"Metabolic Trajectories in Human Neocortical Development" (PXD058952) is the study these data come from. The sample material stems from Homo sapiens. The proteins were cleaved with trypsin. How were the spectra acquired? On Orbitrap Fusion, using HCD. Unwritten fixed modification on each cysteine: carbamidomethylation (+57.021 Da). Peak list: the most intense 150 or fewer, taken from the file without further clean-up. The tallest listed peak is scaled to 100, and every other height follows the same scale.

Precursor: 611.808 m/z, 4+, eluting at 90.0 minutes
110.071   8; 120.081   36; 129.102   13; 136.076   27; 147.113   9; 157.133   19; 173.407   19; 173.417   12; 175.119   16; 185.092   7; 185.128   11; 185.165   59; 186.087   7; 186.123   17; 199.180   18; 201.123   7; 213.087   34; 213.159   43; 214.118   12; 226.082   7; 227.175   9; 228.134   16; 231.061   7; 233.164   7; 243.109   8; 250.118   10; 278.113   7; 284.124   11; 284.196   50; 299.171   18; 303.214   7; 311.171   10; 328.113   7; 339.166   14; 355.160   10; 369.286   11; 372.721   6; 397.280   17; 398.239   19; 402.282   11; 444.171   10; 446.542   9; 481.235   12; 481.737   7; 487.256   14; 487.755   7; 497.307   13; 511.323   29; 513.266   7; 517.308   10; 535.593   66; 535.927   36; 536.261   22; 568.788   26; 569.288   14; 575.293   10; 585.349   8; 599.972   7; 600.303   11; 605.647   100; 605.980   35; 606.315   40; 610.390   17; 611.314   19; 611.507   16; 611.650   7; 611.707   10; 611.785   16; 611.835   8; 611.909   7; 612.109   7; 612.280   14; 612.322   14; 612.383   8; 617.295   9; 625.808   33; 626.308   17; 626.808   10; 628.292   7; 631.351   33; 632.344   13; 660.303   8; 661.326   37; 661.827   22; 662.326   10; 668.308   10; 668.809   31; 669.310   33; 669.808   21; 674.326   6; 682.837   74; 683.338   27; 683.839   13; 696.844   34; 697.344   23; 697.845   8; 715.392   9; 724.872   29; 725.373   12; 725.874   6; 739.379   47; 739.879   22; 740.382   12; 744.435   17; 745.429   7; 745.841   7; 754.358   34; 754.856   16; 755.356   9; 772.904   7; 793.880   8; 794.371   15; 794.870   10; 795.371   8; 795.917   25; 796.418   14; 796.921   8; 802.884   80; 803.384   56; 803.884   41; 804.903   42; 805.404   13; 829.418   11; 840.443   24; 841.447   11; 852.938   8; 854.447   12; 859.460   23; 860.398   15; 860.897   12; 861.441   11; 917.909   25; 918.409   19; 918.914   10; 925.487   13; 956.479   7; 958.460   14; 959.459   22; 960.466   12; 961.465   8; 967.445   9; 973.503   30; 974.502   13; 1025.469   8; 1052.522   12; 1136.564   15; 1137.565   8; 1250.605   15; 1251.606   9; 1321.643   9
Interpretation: VIAINVDDPDAANYNDINDVKR (confident, 99%)
Modified residues: none | Elemental formula: C104H166N30O38 | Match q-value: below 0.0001 | Protein match: Inorganic pyrophosphatase (PPA1, Q15181)
Peak identities: 175.119 is y1, 303.214 is y2, 402.282 is y3, 517.308 is y4, 631.351 is y5, 744.435 is y6, 372.721 is y6(2+), 859.460 is y7, 973.503 is y8, 487.256 is y8(2+), 1136.564 is y9, 568.788 is y9(2+), 1250.605 is y10, 625.808 is y10(2+), 1321.643 is y11, 661.326 is y11(2+), 696.844 is y12(2+), 754.358 is y13(2+), 802.884 is y14(2+), 535.593 is y14(3+), 860.398 is y15(2+), 917.909 is y16(2+), 967.445 is y17(2+), 213.159 is b2, 284.196 is b3, 397.280 is b4, 511.323 is b5, 840.443 is b8, 1052.522 is b10, 956.479 is y8-17, 617.295 is y10-17(2+), 745.841 is y13-17(2+), 793.880 is y14-18(2+), 794.371 is y14-17(2+), 185.165 is a2, 369.286 is a4, 157.133 is IA-28 internal, 185.092 is DP-28 internal, 185.128 is IA internal, 186.087 is AN internal, 186.123 is NV-28 internal, 213.087 is DP internal, 214.118 is NV internal, 228.134 is IN internal, 231.061 is DD internal, 250.118 is NY-28 internal, 278.113 is NY internal, 284.124 is PDA internal, 299.171 is AIN internal, 328.113 is DDP internal, 355.160 is PDAA internal, 398.239 is AINV internal, 444.171 is NVDD internal, 136.076 is immonium Y, 487.755 is y8(2+) isotope, 535.927 is y14(3+) isotope, 536.261 is y14(3+) 2nd isotope, 569.288 is y9(2+) isotope, 626.308 is y10(2+) isotope, 626.808 is y10(2+) 2nd isotope, 661.827 is y11(2+) isotope, 662.326 is y11(2+) 2nd isotope, 697.344 is y12(2+) isotope, 697.845 is y12(2+) 2nd isotope, 754.856 is y13(2+) isotope, 755.356 is y13(2+) 2nd isotope, 794.870 is y14-17(2+) isotope, 795.371 is y14-17(2+) 2nd isotope, 803.384 is y14(2+) isotope, 803.884 is y14(2+) 2nd isotope, 841.447 is b8 isotope, 860.897 is y15(2+) isotope, 918.409 is y16(2+) isotope, 918.914 is y16(2+) 2nd isotope, 974.502 is y8 isotope, 1137.565 is y9 isotope, 1251.606 is y10 isotope